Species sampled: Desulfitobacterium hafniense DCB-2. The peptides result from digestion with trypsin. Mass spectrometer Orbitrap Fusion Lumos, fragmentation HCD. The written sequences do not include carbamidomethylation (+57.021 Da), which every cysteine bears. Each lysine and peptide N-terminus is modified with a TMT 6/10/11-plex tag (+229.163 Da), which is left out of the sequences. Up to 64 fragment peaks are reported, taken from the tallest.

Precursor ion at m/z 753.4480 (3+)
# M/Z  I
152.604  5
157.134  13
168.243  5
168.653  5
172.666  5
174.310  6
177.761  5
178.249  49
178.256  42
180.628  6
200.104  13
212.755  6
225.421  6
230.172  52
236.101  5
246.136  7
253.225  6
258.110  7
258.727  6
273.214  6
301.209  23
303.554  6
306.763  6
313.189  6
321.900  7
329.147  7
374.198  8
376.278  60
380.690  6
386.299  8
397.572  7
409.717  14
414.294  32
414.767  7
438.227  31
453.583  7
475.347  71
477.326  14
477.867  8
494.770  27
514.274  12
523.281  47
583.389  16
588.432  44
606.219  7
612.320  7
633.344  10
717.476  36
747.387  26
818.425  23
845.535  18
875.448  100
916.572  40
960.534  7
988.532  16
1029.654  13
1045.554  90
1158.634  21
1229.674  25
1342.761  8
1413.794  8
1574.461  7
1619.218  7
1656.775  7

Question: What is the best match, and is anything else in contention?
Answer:
1) STNTGGAGLGLAIAQEIVK [99%]

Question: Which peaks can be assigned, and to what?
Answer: y1 at 376.278 | y2 at 475.347 | y3 at 588.432 | y4 at 717.476 | y5 at 845.535 | y6 at 916.572 | y7 at 1029.654 | b4 at 633.344 | b6 at 747.387 | b7 at 818.425 | b8 at 875.448 | b9 at 988.532 | b10 at 1045.554 | b11 at 1158.634 | b12 at 1229.674 | b13 at 1342.761 | b14 at 1413.794 | a9 at 960.534 | internal AQ at 200.104 | internal QE at 258.110 | internal IAQ at 313.189 | internal AQE at 329.147 | cleaved tag at 230.172

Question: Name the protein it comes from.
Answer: histidine kinase (Dhaf_1666, B8FPP8), residues 336 to 354.